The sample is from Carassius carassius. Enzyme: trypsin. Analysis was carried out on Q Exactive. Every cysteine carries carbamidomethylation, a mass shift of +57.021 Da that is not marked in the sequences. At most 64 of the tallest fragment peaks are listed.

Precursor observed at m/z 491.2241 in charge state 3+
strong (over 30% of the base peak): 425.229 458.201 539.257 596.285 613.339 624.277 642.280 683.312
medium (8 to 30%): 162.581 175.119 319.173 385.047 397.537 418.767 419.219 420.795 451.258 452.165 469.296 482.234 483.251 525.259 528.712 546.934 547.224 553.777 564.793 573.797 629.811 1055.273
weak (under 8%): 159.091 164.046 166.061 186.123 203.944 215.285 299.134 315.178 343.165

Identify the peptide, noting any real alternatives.
GREDPSFSGGYSGR
Estimated confidence: 99%

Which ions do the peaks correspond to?
y1 +R = 175.119, y3 +SG = 319.173, y4 +Y = 482.234, y5 +G = 539.257, y6 +G = 596.285, y7 +S = 683.312, b4 = 458.201, b6 +PS = 642.280, b6-H2O = 624.277, a3 = 315.178

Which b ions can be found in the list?
b4 and b6.

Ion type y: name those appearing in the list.
y1, y3, y4, y5, y6 and y7.

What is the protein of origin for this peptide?
Solute carrier family 25 member 46 (LOC113049831, A0A6P6K7B6, Carassius auratus), residues 16 to 29.